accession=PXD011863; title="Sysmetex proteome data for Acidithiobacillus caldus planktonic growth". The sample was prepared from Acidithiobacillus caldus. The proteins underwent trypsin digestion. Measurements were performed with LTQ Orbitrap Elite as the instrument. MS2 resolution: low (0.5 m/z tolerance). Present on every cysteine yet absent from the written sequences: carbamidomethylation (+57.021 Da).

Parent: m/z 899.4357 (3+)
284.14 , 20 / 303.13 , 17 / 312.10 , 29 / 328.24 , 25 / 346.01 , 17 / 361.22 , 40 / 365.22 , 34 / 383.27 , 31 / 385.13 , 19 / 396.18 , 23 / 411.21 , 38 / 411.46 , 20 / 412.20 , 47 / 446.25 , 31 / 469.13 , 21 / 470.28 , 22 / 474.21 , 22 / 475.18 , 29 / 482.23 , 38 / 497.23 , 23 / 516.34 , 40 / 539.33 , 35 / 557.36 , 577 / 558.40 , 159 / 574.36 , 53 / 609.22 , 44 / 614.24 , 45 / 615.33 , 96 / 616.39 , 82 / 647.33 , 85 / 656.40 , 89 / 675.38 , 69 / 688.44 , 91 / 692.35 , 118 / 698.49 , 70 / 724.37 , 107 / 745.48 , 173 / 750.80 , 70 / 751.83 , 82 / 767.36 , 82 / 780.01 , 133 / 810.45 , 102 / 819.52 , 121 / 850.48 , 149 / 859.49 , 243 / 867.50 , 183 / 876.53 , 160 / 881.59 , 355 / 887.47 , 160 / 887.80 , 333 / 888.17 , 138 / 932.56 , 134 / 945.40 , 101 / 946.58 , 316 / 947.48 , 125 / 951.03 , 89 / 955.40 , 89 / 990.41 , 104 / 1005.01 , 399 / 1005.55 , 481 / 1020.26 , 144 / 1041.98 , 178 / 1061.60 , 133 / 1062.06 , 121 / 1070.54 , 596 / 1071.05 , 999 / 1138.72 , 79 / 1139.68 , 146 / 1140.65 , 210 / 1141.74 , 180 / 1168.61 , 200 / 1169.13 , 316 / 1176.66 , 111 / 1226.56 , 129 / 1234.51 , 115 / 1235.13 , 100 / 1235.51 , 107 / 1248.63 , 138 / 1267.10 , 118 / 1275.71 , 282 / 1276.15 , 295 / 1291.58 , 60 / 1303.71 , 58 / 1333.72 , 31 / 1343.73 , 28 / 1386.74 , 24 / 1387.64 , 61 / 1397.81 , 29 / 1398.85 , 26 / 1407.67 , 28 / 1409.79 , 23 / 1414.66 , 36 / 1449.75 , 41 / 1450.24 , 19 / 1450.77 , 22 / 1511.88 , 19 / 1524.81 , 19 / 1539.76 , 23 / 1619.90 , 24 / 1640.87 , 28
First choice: YGSSSMIALQTYFTSLSNGMPVDVK (probable, 90%)
PTMs: none | Molecular formula: C119H186N28O39S2 | Precursor mass error: -0.8 ppm | Share of listed intensity explained: 34% | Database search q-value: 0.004 | Organism: Acidithiobacillus caldus
Labelled peaks: b20 2+ = 1070.54, y5 = 557.36, b19 2+ = 1005.01, y9 = 946.58, b24 2+ = 1275.71, y8 = 859.49, b22 2+ = 1168.61, y7 = 745.48, y5 isotope = 558.40, b11 = 1139.68, b20-H2O 2+ = 1061.60, b23 2+ = 1226.56, y9 isotope = 947.48, b15 2+ = 819.52, b15-H2O 2+ = 810.45, y6 = 688.44, b13 = 1449.75, y3 = 361.22, b5 = 482.23, y5-H2O = 539.33, y15-H2O = 1640.87, b15-H2O = 1619.90